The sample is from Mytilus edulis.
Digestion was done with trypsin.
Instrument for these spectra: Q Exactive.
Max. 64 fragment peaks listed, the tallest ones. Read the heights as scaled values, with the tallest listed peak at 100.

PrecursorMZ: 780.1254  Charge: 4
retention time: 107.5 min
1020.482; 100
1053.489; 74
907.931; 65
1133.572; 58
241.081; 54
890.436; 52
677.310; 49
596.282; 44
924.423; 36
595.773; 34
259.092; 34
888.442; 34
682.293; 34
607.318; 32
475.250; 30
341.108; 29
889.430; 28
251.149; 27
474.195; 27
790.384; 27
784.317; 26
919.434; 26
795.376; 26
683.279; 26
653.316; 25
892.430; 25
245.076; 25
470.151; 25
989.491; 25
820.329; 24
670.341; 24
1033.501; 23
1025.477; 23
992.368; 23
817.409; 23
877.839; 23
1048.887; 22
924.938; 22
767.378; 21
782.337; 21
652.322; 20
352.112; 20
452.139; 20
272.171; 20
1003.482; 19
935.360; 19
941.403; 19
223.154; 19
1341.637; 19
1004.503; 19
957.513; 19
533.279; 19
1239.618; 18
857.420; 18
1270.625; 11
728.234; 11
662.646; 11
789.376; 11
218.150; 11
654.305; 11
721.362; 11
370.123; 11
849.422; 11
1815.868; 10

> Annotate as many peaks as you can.
218.150: y2; 475.250: y4; 677.310: y6; 790.384: y7; 919.434: y8; 1020.482: y9; 1133.572: y10; 1270.625: y11; 907.931: y16++; 782.337: b6; 1053.489: b9; 595.773: b10++; 652.322: b11++; 924.423: b16++; 789.376: b7-CH4SO; 989.491: b9-CH4SO; 474.195: PNFD internal; 682.293: PNFDAH internal

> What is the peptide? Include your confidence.
KM[Oxidation]DEYVASLHLPNFDAHLTELSDEQAK
P(correct): 99%
Also possible: n/a

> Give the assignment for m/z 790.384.
What appears at m/z 790.384 is y7, namely the last 7 residues (LSDEQAK), charge 1+.

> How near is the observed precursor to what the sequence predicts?
m/z calculated: 780.1263. Resulting error: -1.1 ppm.